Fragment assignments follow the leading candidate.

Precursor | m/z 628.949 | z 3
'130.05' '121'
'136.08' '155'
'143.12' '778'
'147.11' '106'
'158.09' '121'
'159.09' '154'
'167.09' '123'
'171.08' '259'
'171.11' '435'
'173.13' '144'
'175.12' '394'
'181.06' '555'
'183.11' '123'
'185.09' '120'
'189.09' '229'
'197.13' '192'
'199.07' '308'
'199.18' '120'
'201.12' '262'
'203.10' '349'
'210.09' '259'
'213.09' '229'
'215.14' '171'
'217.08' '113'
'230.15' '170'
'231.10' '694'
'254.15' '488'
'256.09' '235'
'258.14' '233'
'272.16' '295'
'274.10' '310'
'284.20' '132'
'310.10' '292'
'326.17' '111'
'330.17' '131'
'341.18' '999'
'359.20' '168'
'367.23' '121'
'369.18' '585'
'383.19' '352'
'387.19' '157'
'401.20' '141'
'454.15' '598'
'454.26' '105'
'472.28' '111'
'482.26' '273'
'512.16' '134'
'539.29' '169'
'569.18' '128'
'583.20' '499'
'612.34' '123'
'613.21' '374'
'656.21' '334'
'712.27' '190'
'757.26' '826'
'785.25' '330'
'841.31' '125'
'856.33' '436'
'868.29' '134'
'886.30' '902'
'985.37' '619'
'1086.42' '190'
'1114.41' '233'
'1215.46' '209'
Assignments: 175.12 y1, 583.20 y2, 785.25 y4, 886.30 y5, 985.37 y6, 1114.41 y7, 1215.46 y8, 217.08 b2, 274.10 b3, 387.19 b4, 158.09 y1-NH3, 868.29 y5-H2O, 199.07 b2-H2O, 256.09 b3-H2O, 369.18 b4-H2O, 482.26 b5-H2O, 539.29 b6-H2O, 189.09 a2, 359.20 a4, 254.15 int GLT-H2O, 258.14 int SGL, 272.16 int GLT, 284.20 int GLL, 330.17 int TEV, 401.20 int GLTE
Putative peptide: ESGLLGLTEVTSDC(gsh)R
Probability: 0.90
Molecular formula: C74H125N21O32S2 | Theoretical neutral mass: 1883.8241 Da | Intensity explained: 40% | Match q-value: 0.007 | Protein match: Acetate kinase (ackA, P0A6A5) | Precursor neutral mass: 1883.825 Da | Residues whose order the peaks leave open: E1-S2, L5-L7, S12-D13

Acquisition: Species sampled: Escherichia coli. The peptides result from digestion with trypsin. Instrument and fragmentation method: Q Exactive, HCD.